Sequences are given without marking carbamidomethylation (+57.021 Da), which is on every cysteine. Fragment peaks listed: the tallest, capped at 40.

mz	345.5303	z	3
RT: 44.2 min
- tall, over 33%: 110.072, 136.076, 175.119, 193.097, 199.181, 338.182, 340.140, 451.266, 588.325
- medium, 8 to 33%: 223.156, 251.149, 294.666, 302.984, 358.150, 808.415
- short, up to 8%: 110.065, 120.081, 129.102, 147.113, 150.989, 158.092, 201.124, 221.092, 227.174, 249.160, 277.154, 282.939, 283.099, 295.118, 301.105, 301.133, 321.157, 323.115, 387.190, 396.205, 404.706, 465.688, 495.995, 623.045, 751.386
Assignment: LIGYHLYR (firm, 99%)
Mods: none
Precursor error: -1.8 ppm
Measured neutral mass: 1033.569 Da
Order not fixed by the main ion series: none
Explained peaks:
m/z 110.072: immonium H
m/z 136.076: immonium Y
m/z 158.092: y1-NH3
m/z 175.119: y1
m/z 193.097: internal GY-CO
m/z 199.181: a2
m/z 221.092: internal GY
m/z 223.156: internal HL-CO
m/z 227.174: b2
m/z 249.160: internal LY-CO
m/z 251.149: internal HL
m/z 277.154: internal LY
m/z 294.666: y4²⁺
m/z 321.157: y2-NH3
m/z 338.182: y2
m/z 358.150: internal GYH
m/z 404.706: y6²⁺
m/z 451.266: y3
m/z 588.325: y4
m/z 751.386: y5
m/z 808.415: y6

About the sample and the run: Source species: Homo sapiens. Ion dissociation was performed by HCD.